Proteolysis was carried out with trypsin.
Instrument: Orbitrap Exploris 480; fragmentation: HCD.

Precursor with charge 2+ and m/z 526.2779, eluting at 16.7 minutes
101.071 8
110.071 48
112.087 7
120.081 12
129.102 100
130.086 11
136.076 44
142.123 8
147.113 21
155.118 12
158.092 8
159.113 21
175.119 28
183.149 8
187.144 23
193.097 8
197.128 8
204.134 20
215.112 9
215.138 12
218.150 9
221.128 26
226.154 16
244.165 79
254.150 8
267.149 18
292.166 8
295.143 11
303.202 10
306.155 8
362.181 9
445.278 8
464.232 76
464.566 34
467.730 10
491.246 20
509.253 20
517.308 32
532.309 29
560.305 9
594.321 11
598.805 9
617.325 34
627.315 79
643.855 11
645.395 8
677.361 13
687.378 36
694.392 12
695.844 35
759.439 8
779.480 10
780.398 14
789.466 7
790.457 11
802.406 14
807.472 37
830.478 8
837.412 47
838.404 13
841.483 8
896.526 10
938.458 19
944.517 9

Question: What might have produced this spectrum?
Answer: LTGYGGGLDAK
Confidence: 99%
Competing matches: nothing close

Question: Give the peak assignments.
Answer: 129.102 y1-18, 130.086 y1-17, 136.076 immonium Y, 147.113 y1, 187.144 a2, 197.128 b2-18, 215.138 b2, 218.150 y2, 244.165 a3, 254.150 b3-18, 560.305 y6, 617.325 y7, 780.398 y8, 837.412 y9, 938.458 y10

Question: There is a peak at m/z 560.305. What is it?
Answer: What appears at m/z 560.305 is y6, namely the last 6 residues (GGLDAK), charge 1+.

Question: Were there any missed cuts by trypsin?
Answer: The peptide contains none.